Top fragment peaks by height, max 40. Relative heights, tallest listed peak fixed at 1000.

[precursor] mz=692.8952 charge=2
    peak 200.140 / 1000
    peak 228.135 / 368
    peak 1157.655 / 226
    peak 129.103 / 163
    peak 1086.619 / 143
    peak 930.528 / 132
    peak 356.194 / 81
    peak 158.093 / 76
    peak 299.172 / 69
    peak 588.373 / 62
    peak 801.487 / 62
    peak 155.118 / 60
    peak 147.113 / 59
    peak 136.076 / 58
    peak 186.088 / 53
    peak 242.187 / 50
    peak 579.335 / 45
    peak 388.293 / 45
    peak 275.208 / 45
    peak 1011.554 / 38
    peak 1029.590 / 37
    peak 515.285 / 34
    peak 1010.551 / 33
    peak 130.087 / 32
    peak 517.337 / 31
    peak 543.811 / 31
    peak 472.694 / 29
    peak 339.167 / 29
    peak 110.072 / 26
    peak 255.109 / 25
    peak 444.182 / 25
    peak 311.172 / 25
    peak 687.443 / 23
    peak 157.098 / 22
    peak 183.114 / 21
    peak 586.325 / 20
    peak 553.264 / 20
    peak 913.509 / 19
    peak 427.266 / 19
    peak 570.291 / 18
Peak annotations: 147.11 = y1 +K | 275.21 = y2 +K | 388.29 = y3 +L | 517.34 = y4 +E | 588.37 = y5 +A | 687.44 = y6 +V | 801.49 = y7 +N | 930.53 = y8 +E | 1029.59 = y9 +V | 1086.62 = y10 +G | 543.81 = y10++ | 1157.66 = y11 +A | 579.34 = y11++ | 228.14 = b2 +[Carbamidomethyl]-GL | 299.17 = b3 +A | 356.19 = b4 +G | 129.10 = y1-H2O | 130.09 = y1-NH3 | 913.51 = y8-NH3 | 200.14 = a2 | 157.10 = internal-GV | 242.19 = internal-LK
Match: [Carbamidomethyl]-GLAGVENVAELKK [weak, 60%]
Observed mass: 1383.776 Da

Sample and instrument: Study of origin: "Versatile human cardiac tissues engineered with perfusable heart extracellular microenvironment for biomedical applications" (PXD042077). Taxon: Sus scrofa domesticus. The sample: material: decellularized heart extracellular matrix hydrogel. Proteins were subjected to digestion with trypsin. MS2 spectra: HCD, acquired on Q Exactive HF.